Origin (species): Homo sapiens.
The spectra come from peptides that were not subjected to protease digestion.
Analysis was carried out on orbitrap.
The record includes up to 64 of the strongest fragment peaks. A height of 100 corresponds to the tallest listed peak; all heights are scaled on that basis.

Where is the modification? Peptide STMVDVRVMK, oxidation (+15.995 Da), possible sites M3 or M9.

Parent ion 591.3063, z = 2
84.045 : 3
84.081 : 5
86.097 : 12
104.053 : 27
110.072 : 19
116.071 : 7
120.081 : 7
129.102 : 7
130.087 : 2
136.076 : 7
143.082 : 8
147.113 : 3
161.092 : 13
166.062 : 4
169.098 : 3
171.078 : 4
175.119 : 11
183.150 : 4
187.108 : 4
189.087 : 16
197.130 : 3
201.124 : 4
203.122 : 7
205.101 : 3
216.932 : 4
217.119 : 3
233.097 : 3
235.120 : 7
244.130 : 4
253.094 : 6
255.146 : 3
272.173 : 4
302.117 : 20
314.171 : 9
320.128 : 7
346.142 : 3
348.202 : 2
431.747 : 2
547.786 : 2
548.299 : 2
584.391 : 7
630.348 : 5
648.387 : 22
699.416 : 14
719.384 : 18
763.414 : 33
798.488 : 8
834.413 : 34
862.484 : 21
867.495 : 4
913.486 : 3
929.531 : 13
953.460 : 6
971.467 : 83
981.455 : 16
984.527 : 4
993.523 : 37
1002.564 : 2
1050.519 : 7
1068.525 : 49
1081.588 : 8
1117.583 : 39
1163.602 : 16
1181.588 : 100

The site turns out to be M9: STMVDVRVM[+15.9949]K. When tested against y5 at 648.387, y6 at 763.414 and y7 at 862.484, the placement at M9 holds and the placement at M3 does not.

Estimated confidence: very high, 99%
Annotated peaks:
- y1 +K, 147.113
- y5, 648.387
- y6 +D, 763.414
- y7 +V, 862.484
- y7++, 431.747
- y8 +M, 993.523
- y9++ +T, 547.786
- b2 +ST, 189.087
- b3 +M, 320.128
- y1-H2O, 129.102
- y1-NH3, 130.087
- y5-CH4SO, 584.391
- y6-CH4SO, 699.416
- y7-CH4SO, 798.488
- y8-CH4SO, 929.531
- b2-H2O, 171.078
- b3-H2O, 302.117
- a2, 161.092
- int. VDV, 314.171
- int. MVD, 346.142
- imm. K-NH3, 84.081
- imm. M, 104.053